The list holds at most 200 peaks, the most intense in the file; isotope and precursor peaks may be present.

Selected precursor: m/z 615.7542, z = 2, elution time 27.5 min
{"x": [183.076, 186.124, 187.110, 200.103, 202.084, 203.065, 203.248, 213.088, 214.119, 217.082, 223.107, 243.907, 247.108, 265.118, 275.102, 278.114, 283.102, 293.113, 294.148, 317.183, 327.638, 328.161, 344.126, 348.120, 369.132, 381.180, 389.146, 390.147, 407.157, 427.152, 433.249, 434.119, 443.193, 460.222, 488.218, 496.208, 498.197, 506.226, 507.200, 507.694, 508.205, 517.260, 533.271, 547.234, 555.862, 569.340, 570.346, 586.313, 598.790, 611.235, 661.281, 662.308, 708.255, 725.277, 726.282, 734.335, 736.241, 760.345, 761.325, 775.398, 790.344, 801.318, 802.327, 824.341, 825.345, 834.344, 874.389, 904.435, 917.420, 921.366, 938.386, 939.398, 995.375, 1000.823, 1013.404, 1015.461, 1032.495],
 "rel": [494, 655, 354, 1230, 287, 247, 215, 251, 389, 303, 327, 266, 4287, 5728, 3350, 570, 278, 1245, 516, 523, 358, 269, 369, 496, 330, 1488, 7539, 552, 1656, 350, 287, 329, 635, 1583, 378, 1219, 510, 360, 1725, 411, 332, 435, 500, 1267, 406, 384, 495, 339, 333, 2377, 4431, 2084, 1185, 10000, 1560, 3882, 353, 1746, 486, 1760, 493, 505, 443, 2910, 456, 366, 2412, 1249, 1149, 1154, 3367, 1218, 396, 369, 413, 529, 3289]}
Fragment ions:
* 294.148 = y2 +M[+15.9949]K
* 381.180 = y3 +S
* 496.208 = y4 +D
* 611.235 = y5 +D
* 725.277 = y6 +N
* 824.341 = y7 +V
* 938.386 = y8 +N
* 293.113 = b2 +EY
* 407.157 = b3 +N
* 506.226 = b4 +V
* 317.183 = y3-64
* 547.234 = y5-64
* 661.281 = y6-64
* 708.255 = y6-17
* 760.345 = y7-64
* 874.389 = y8-64
* 921.366 = y8-17
* 275.102 = b2-18
* 389.146 = b3-18
* 488.218 = b4-18
* 265.118 = a2
* 186.124 = internal-NV-28
* 203.065 = internal-DS
* 214.119 = internal-NV
* 278.114 = internal-YN
* 328.161 = internal-NVN
* 390.147 = b3-18 13C
* 726.282 = y6 13C
* 825.345 = y7 13C
Hits: {"EYNVNDDSM[+15.9949]K": "99%"}
Mods: oxidation on M9
Theoretical neutral mass: 1229.4870 Da
Explained intensity: 61%
Cleavages seen: 7 of 9
Order not fixed by the main ion series: E1-Y2, M9-K10

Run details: The sample was obtained from Homo sapiens. Recorded for this sample: run type: fraction series; material: cell lysate tryptic digest; method: 2D SCX-RP UHPLC-MS/MS, short gradients; fraction: SCX 5 mM salt step. Proteolysis: trypsin. Fragment ions were generated by HCD.